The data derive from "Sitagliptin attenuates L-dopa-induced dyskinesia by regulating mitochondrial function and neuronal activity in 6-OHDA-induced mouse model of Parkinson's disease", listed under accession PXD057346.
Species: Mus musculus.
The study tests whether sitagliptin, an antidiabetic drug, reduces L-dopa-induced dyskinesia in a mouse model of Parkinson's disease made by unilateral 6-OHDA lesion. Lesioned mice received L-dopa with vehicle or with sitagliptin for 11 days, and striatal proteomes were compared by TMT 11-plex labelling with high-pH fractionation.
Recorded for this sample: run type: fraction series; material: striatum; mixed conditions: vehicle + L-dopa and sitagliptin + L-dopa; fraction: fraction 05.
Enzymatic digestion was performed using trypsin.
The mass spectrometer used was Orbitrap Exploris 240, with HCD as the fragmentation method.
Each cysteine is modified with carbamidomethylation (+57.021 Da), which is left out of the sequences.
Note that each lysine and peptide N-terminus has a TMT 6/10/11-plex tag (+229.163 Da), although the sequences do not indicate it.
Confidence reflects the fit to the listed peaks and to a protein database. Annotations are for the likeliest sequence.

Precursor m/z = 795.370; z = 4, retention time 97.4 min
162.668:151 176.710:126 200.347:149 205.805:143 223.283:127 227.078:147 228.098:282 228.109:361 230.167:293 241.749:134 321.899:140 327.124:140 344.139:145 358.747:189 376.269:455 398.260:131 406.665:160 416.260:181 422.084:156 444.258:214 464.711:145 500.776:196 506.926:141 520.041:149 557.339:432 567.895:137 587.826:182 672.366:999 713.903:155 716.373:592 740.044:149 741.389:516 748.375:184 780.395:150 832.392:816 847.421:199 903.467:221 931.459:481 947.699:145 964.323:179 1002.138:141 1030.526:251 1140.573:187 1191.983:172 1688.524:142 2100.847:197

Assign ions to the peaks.
m/z 672.366: b4
m/z 832.392: b5
m/z 716.373: y11-64^2
m/z 931.459: b6
m/z 376.269: y1
m/z 557.339: b3
m/z 230.167: whole tag
m/z 1030.526: b7
m/z 903.467: a6
m/z 444.258: b2
m/z 358.747: y4^2
m/z 748.375: y11^2
m/z 587.826: y8^2
m/z 416.260: y5^2
m/z 344.139: internal VDE

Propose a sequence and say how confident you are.
1. DVLDCVVDEM(ox)DFSSM(ox)DLDDALRK	secure, 99%

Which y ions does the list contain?
y1, y4, y5, y8 and y11.

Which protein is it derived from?
IQ motif and SEC7 domain-containing protein 2 (Iqsec2, Q5DU25), residues 807 to 829.

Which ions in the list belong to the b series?
b2, b3, b4, b5, b6 and b7.

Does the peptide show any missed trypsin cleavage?
After R22; 1 in total.